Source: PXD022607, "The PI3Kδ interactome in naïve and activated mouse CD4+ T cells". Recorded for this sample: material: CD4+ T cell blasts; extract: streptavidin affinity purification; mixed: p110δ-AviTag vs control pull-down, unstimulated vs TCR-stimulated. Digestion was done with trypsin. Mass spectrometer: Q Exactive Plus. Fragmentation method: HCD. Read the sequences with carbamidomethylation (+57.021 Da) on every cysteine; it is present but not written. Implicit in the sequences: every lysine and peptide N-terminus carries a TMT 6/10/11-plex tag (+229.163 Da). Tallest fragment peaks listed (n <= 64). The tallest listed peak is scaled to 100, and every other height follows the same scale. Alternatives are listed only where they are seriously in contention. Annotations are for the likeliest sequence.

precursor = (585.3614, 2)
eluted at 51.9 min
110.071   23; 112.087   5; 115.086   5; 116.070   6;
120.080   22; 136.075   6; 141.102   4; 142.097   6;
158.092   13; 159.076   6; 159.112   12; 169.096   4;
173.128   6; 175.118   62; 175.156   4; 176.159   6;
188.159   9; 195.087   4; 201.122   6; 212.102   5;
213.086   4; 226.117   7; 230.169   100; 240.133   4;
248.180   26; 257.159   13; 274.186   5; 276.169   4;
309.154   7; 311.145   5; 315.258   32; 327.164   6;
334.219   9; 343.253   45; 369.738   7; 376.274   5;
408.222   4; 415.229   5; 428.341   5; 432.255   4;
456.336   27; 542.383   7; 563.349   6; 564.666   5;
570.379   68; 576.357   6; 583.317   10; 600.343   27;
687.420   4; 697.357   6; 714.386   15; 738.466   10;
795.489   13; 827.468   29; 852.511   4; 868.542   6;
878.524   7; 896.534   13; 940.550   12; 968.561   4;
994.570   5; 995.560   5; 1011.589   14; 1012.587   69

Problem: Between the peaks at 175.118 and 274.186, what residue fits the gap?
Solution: The peaks are 99.068 apart, matching valine (V) with residue mass 99.068.

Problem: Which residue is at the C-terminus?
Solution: R (arginine).

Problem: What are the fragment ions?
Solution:
mz,ion
175.118,y1
274.186,y2
432.255,y4
600.343,y6
714.386,y7
827.468,y8
343.253,b1
456.336,b2
570.379,b3
738.466,b5
795.489,b6
896.534,b7
158.092,y1-NH3
257.159,y2-NH3
415.229,y4-NH3
583.317,y6-NH3
697.357,y7-NH3
878.524,b7-H2O
315.258,a1
428.341,a2
542.383,a3
868.542,a7
576.357,p-H2O^2
141.102,int(PA-CO)
159.076,int(GT)
169.096,int(PA)
173.128,int(TV-CO)
201.122,int(TV)
212.102,int(NP)
226.117,int(PAG)
327.164,int(PAGT)
112.087,Imm-R-NH3
230.169,cleaved tag

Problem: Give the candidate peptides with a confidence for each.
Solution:
1. LLNPAGTVR (secure, 99%)

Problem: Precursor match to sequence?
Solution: Referenced to the computed m/z of 585.3638, the error is -4.1 ppm.

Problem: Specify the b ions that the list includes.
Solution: b1, b2, b3, b5, b6 and b7.

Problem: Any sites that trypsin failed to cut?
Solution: Count: 0.